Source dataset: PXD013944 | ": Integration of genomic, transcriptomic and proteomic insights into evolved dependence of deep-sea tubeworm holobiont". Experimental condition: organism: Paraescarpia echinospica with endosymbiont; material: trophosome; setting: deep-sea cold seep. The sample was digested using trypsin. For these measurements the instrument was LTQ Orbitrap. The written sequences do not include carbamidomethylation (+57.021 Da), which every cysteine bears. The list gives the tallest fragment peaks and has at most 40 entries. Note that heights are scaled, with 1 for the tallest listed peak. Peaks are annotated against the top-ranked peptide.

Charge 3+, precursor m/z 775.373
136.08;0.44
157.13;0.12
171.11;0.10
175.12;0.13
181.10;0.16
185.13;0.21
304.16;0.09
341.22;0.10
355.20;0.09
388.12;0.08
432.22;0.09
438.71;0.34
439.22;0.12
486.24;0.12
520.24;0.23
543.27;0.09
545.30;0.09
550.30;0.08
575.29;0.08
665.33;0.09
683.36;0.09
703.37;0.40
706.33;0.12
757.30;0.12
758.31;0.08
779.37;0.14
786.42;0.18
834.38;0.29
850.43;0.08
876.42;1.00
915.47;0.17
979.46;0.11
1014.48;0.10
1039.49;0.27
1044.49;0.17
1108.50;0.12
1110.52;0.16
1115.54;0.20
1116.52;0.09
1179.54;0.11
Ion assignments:
175.12 → y1
304.16 → y2
432.22 → y3
545.30 → y4
703.37 → y6
979.46 → y8
1108.50 → y9
1179.54 → y10
486.24 → b5
706.33 → b7
834.38 → b8
1044.49 → y9-CH4SO
1115.54 → y10-CH4SO
1039.49 → y19-H2O++
1014.48 → b10-H2O
355.20 → PSAV internal
136.08 → imm. Y
Leading candidate: MPSAVGYQPTLAEEM(+15.99)GTLQER
Confidence: 0.99
Modifications: oxidation on M15; Theoretical neutral mass: 2323.0824 Da; Matched intensity: 43%; Backbone bonds with an ion: 11 of 20; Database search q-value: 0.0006; Measured neutral mass: 2323.097 Da